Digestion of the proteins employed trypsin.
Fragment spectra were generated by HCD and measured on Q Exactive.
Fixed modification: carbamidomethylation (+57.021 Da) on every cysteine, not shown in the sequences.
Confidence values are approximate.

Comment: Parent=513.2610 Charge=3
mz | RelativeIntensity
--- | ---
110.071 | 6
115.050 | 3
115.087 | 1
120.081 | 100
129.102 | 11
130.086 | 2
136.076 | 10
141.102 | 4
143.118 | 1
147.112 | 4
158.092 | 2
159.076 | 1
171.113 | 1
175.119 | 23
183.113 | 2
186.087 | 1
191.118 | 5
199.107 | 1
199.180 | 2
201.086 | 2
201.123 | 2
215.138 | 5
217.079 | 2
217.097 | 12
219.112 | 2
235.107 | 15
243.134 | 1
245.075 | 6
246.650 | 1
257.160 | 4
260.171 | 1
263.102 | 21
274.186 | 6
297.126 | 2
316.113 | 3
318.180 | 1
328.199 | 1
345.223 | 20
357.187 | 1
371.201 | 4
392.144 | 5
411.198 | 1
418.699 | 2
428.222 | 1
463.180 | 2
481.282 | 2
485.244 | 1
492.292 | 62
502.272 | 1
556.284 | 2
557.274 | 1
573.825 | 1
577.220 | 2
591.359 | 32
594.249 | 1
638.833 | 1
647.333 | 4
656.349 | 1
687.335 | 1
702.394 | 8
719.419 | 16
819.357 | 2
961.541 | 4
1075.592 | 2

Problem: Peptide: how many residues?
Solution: Its length is 12 residues.

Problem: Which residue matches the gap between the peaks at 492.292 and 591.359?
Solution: A residue mass of 99.068, that of valine (V), matches the observed gap of 99.067.

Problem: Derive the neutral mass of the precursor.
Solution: The m/z less the proton mass (1.00728), all multiplied by 3, is 1536.761 Da.

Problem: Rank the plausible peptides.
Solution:
- FDEANK[+114.0429]QVFAVR, probability 99%

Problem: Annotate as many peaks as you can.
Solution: imm. F (120.081); AV-CO internal (143.118); y1-NH3 (158.092); AV internal (171.113); y1 (175.119); AN internal (186.087); FA-CO internal (191.118); EA internal (201.086); DE-CO internal (217.079); FA internal (219.112); a2 (235.107); DE internal (245.075); y4²⁺ (246.650); y2-NH3 (257.160); b2 (263.102); y2 (274.186); DEA internal (316.113); VFA internal (318.180); y3-NH3 (328.199); y3 (345.223); NK[+114.0429] internal (357.187); K[+114.0429]Q internal (371.201); b3 (392.144); ANK[+114.0429] internal (428.222); b4 (463.180); y7²⁺ (481.282); NK[+114.0429]Q internal (485.244); y4 (492.292); ANK[+114.0429]Q internal (556.284); y9²⁺ (573.825); b5 (577.220); y5 (591.359); y11-NH3²⁺ (687.335); y6-NH3 (702.394); y6 (719.419); b6 (819.357); y8 (1075.592)

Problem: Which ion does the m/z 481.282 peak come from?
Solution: m/z 481.282, ion y7²⁺, the last 7 residues (KQVFAVR), charge 2+.

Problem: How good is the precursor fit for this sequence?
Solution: The deviation from the calculated m/z of 513.2634 is -4.8 ppm.

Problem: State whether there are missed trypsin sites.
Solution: None were missed.